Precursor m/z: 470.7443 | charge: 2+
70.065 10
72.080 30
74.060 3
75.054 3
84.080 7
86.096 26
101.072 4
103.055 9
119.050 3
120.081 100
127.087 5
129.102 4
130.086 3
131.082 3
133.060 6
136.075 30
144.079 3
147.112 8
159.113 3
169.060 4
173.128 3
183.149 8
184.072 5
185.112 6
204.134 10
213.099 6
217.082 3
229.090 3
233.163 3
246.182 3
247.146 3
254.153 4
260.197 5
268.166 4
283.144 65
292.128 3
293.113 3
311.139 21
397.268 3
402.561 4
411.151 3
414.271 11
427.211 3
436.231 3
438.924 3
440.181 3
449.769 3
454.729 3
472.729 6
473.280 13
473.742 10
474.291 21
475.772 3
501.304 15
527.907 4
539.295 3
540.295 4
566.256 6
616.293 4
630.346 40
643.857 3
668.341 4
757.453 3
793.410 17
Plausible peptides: {"FYESPLGK": 0.90}
Elemental formula: C45H65N9O13; Calculated monoisotopic mass: 939.4702 Da; Mass error: +4.1 ppm; Measured neutral mass: 939.474 Da
Interpreted peaks:
* 120.081 = imm F
* 283.144 = a2
* 630.346 = y6
* 136.075 = imm Y
* 86.096 = imm L/I
* 311.139 = b2
* 793.410 = y7
* 501.304 = y5
* 414.271 = y4
* 204.134 = y2
* 70.065 = imm P
* 147.112 = y1
* 84.080 = imm K-NH3
* 268.166 = internal PLG
* 129.102 = y1-H2O
* 293.113 = internal YE
* 217.082 = internal ES
* 440.181 = b3
* 130.086 = y1-NH3

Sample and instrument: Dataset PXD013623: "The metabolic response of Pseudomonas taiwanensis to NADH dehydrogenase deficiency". Sample origin: Pseudomonas taiwanensis. Sample details: strain: VLB120; material: cells. Digestion protease: trypsin. The peptides were measured on 6550 iFunnel Q-TOF LC/MS.